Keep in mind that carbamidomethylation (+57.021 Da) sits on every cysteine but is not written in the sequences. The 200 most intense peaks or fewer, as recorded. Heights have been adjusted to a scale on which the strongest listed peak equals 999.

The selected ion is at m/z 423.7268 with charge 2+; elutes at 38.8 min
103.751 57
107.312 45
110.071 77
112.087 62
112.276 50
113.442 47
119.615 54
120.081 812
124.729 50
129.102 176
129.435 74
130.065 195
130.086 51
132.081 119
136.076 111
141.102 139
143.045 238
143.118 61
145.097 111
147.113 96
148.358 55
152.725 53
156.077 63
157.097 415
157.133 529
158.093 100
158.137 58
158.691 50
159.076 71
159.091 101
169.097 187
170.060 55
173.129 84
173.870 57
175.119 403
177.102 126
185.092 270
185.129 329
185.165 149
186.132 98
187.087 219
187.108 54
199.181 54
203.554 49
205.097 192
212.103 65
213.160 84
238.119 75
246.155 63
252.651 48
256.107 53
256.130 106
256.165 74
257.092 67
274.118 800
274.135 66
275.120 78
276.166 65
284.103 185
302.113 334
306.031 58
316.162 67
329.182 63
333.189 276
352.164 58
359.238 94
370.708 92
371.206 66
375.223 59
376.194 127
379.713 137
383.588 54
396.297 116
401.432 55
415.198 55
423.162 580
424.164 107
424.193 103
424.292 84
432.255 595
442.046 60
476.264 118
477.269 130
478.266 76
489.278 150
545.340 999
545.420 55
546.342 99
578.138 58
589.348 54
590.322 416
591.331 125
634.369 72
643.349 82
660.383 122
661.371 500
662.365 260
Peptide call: DWLVSAR
Confidence: highly likely
Other candidates: none
Elemental formula: C38H59N11O11
Theoretical neutral mass: 845.4396 Da
Mass error: -0.6 ppm
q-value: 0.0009
Source protein: Ribonuclease VapC10 (vapC10, P9WFA7)
Species: Mycobacterium tuberculosis
Measured neutral mass: 845.439 Da
Residues the ladder does not order: D1-W2
Interpreted peaks: 175.12 [y1]; 246.16 [y2]; 333.19 [y3]; 432.26 [y4]; 545.34 [y5]; 302.11 [b2]; 415.20 [b3]; 158.09 [y1-NH3]; 316.16 [y3-NH3]; 284.10 [b2-H2O]; 274.12 [a2]; 112.09 [imm. R-NH3]; 159.09 [imm. W]; 275.12 [a2 13C]; 546.34 [y5 13C]

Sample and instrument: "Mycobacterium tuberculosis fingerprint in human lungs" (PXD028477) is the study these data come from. Species in the dataset: Homo sapiens and Mycobacterium tuberculosis H37Rv. Recorded for this sample: material: exhaled breath condensate; extract: total protein, trypsin digest. Protease: trypsin. Mass spectrometer: Q Exactive HF-X.